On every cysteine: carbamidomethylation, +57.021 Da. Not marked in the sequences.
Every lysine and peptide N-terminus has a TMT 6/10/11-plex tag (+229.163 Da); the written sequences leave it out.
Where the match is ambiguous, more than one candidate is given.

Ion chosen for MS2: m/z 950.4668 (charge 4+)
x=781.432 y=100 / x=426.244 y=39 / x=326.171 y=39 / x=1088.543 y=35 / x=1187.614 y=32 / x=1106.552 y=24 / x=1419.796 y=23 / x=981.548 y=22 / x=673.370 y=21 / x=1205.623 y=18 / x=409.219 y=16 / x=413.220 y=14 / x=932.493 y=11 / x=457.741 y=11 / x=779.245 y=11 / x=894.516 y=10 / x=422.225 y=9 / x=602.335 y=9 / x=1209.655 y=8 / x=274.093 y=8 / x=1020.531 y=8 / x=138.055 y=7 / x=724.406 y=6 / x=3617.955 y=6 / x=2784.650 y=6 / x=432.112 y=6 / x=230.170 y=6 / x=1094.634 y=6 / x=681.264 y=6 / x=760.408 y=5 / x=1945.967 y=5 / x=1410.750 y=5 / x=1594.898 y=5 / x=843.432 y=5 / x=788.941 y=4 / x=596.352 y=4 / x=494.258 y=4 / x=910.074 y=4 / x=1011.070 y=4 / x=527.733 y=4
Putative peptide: GESVASTASSVPCS(+79.97)PQEPDLAPLDLSLGGAGIPGPR
Confidence: 0.90
PTMs: phosphorylation on S14; Formula: C156[13C]4H262N42[15N]O59PS; Mass error: -0.1 ppm; Matched intensity: 79%; Protein match: Coiled-coil domain-containing protein 9B (CCDC9B, Q6ZUT6); Location: 398-433
Peak annotations: intact tag (230.170), int PDL (326.171), y4-NH3 (409.219), y4 (426.244), int PDLAP (494.258), y6 (596.352), b4 (602.335), b5 (673.370), y8 (724.406), b6 (760.408), int PCS(+79.97)PQE (779.245), y9 (781.432), y10 (894.516), b8 (932.493), y11 (981.548), b10-H2O (1088.543), y12 (1094.634), b10 (1106.552), b11-H2O (1187.614), b11 (1205.623), y13 (1209.655), y15 (1419.796)

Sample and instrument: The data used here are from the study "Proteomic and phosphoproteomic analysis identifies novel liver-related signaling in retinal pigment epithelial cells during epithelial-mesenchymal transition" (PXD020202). Sampled organism(s): Homo sapiens. The sample: strain: hiPSC-derived retinal pigment epithelium (from IMR-90 fibroblast iPSCs); material: cells. Proteins were digested with trypsin. MS/MS acquired on Q Exactive. Fragment peaks have been charge-reduced to 1+ wherever their charge could be determined.